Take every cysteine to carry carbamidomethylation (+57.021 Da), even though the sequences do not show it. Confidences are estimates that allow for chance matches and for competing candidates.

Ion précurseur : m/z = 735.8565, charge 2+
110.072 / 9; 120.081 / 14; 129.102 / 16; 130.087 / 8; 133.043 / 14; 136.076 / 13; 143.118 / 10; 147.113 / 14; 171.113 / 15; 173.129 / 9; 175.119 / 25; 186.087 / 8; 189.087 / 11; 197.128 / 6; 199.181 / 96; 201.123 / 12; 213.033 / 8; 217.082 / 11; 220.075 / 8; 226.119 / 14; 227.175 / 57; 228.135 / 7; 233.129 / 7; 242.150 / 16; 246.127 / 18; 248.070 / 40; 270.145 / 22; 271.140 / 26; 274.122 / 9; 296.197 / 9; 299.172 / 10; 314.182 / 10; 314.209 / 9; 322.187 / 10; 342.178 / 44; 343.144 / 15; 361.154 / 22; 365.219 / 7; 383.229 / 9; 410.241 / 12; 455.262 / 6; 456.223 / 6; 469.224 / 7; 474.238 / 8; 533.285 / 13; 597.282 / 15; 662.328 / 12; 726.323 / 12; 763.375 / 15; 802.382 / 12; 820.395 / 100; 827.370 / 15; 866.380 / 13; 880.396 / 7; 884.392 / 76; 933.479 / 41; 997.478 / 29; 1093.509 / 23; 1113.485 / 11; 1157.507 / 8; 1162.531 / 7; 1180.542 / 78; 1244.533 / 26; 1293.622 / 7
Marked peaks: {"175.119": "y1", "322.187": "y2", "469.224": "y3", "597.282": "y4", "726.323": "y5", "827.370": "y6", "884.392": "y7", "997.478": "y8", "1157.507": "y9", "1244.533": "y10", "227.175": "b2", "314.209": "b3", "474.238": "b4", "533.285": "y4-CH4SO", "662.328": "y5-CH4SO", "763.375": "y6-CH4SO", "820.395": "y7-CH4SO", "866.380": "y7-H2O", "933.479": "y8-CH4SO", "1093.509": "y9-CH4SO", "1180.542": "y10-CH4SO", "1293.622": "y11-CH4SO", "296.197": "b3-H2O", "456.223": "b4-H2O", "199.181": "a2", "343.144": "int LSC-H2O", "361.154": "int LSC", "120.081": "imm. F", "133.043": "imm. C(cam)"}
Assignment: ILSCLGTEQM(ox)FR [0.99]
Mods: oxidation on M10 | Elemental formula: C62H103N17O20S2 | Calculated monoisotopic mass: 1469.7007 Da | Precursor mass error: -1.5 ppm | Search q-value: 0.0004 | Observed mass: 1469.698 Da

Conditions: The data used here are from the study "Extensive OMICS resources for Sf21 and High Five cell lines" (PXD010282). Species listed for the study: Spodoptera frugiperda and Trichoplusia ni. Conditions of this sample: strain: Sf21; material: cells; extract: tryptic peptides, high pH reversed-phase prefractionated; method: MaxQuant Andromeda peak list, HCD FTMS. Cleaved with trypsin. The peak lists were processed by MaxQuant, which moves fragments of known charge to their 1+ m/z.